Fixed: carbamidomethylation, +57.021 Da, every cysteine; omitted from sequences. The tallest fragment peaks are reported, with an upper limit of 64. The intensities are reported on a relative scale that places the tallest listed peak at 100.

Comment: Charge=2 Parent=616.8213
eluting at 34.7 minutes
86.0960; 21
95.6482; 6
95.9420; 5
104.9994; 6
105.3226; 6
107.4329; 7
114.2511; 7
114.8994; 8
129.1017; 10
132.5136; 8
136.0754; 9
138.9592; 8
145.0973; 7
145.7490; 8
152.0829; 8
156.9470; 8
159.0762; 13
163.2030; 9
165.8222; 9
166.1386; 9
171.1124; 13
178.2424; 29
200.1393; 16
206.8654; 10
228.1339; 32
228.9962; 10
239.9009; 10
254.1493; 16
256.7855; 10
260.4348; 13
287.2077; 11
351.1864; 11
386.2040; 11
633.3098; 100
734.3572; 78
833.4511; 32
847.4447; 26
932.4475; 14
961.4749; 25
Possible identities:
1. ASLNITPGW(kyn)NR (fairly high)
Modified residues: oxidation to kynurenine on W9
Molecular formula: C53H85N17O17
Error: -2.3 ppm
Explained intensity: 53%
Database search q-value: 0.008
Measured neutral mass: 1231.628 Da
Labelled peaks: 633.3098 y5 | 734.3572 y6 | 847.4447 y7 | 961.4749 y8 | 159.0762 b2 | 386.2040 b4 | 254.1493 b3-H2O | 200.1393 internal LN-CO | 228.1339 internal LN | 86.0960 imm L/I

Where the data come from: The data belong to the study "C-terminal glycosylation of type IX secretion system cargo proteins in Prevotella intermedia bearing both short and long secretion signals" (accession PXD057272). The sample originates from Prevotella intermedia ATCC 25611 = DSM 20706. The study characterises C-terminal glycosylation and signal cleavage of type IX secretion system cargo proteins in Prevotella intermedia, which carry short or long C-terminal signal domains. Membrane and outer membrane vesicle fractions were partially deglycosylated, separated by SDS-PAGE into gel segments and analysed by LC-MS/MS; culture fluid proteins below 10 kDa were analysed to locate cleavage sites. Sample conditions: strain: ATCC 25611; medium: brain-heart infusion and tryptic soy broth with hemin, vitamin K and cysteine; time: 24 h growth. Digestion: trypsin. The measurements were made on Orbitrap Fusion Lumos.